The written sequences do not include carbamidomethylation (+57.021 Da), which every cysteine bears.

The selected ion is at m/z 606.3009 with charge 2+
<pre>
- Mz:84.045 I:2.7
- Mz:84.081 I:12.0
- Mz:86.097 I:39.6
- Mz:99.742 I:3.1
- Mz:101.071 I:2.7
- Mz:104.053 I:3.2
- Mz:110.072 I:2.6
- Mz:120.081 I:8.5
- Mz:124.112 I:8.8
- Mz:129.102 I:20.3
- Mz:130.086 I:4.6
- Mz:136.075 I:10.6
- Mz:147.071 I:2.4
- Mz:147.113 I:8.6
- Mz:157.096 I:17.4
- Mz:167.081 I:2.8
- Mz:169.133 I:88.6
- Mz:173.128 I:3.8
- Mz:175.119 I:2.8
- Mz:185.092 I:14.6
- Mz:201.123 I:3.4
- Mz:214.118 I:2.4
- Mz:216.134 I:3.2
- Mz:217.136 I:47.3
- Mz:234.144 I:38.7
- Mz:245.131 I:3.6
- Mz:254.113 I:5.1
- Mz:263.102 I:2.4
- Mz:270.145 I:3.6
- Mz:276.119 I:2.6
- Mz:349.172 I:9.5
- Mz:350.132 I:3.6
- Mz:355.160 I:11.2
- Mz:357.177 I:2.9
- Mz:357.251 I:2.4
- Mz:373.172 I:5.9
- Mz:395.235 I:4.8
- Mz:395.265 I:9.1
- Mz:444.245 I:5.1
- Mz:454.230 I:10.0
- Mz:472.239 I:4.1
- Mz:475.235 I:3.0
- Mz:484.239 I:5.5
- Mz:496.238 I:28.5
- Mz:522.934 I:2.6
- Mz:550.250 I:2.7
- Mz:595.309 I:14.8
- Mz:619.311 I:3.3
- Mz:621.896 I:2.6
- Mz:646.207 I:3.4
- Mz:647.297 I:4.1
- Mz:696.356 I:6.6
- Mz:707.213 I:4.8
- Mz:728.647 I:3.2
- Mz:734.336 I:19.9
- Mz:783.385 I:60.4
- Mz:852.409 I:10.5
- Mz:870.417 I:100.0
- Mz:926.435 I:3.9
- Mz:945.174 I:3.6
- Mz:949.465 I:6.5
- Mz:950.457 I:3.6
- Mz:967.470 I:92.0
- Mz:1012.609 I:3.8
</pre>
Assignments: 147.11: y1, 234.14: y2, 349.17: y3, 496.24: y4, 595.31: y5, 696.36: y6, 783.39: y7, 870.42: y8, 967.47: y9, 484.24: y9 2+, 245.13: b2, 129.10: y1-H2O, 130.09: y1-NH3, 216.13: y2-H2O, 852.41: y8-H2O, 949.47: y9-H2O, 475.24: y9-H2O 2+, 217.14: a2, 157.10: int PS-CO, 167.08: int PS-H2O, 173.13: int TV-CO, 185.09: int PS, 201.12: int TV, 263.10: int FD, 276.12: int SST, 350.13: int FDS, 373.17: int PSST, 472.24: int PSSTV, 619.31: int PSSTVF, 84.08: imm(K-NH3), 86.10: imm(L/I), 104.05: imm(M), 120.08: imm(F)
Possible peptides:
1. LMPSSTVFDSK [0.99]
Modified residues: none
Calculated mass: 1210.5904 Da
Mass error: -2.6 ppm
Explained intensity: 71%
Observed mass: 1210.587 Da

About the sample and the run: Sample source (organism): Schistosoma mansoni. Experimental condition: material: esophageal fragment of adult worm; time: adult, 45 days after mouse infection. Cleavage enzyme: trypsin. Source instrument: Q Exactive HF.